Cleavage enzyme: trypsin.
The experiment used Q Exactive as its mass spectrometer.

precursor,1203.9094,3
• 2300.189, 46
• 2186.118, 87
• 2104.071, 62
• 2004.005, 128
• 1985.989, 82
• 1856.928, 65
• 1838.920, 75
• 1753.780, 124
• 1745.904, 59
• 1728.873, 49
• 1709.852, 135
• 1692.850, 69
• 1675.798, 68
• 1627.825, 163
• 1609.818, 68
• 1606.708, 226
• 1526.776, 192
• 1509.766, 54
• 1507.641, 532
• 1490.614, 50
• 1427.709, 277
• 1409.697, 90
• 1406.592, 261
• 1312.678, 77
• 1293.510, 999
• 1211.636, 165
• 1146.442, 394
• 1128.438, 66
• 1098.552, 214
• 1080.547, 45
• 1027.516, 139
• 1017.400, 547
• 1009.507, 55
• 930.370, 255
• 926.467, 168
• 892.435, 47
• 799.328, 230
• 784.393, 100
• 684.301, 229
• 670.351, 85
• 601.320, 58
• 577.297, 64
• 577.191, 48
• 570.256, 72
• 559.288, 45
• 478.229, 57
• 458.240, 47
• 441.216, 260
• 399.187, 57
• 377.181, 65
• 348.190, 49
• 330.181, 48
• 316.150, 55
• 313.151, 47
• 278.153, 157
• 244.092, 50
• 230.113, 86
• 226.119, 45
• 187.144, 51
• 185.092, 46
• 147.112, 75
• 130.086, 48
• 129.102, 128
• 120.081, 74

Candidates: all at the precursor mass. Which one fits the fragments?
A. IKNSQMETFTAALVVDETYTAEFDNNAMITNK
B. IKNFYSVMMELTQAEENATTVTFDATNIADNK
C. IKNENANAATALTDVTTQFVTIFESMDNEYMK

Option C. Totals of matched b and y ions: 1 for A, 2 for B and 27 for C.

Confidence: 98%
Peak annotations:
m/z 120.08: Imm-F
m/z 129.10: y1-H2O
m/z 130.09: y1-NH3
m/z 147.11: y1
m/z 230.11: TQ internal
m/z 244.09: NE internal
m/z 278.15: y2
m/z 316.15: TDV internal
m/z 330.18: FVT-H2O internal
m/z 348.19: FVT internal
m/z 377.18: TQF internal
m/z 441.22: y3
m/z 478.23: TTQF internal
m/z 570.26: y4
m/z 670.35: b6
m/z 684.30: y5
m/z 784.39: b7
m/z 799.33: y6
m/z 926.47: b9
m/z 930.37: y7
m/z 1009.51: b10-H2O
m/z 1017.40: y8
m/z 1027.52: b10
m/z 1080.55: b11-H2O
m/z 1098.55: b11
m/z 1128.44: y9-H2O
m/z 1146.44: y9
m/z 1211.64: b12
m/z 1293.51: y10
m/z 1312.68: b13
m/z 1406.59: y11
m/z 1409.70: b14-H2O
m/z 1427.71: b14
m/z 1490.61: y12-NH3
m/z 1507.64: y12
m/z 1526.78: b15
m/z 1606.71: y13
m/z 1609.82: b16-H2O
m/z 1627.83: b16
m/z 1728.87: b17
m/z 1753.78: y14
m/z 1838.92: b18-H2O
m/z 1856.93: b18
m/z 1985.99: b19-H2O
m/z 2004.01: b19
m/z 2186.12: b21-H2O
m/z 2300.19: b22-NH3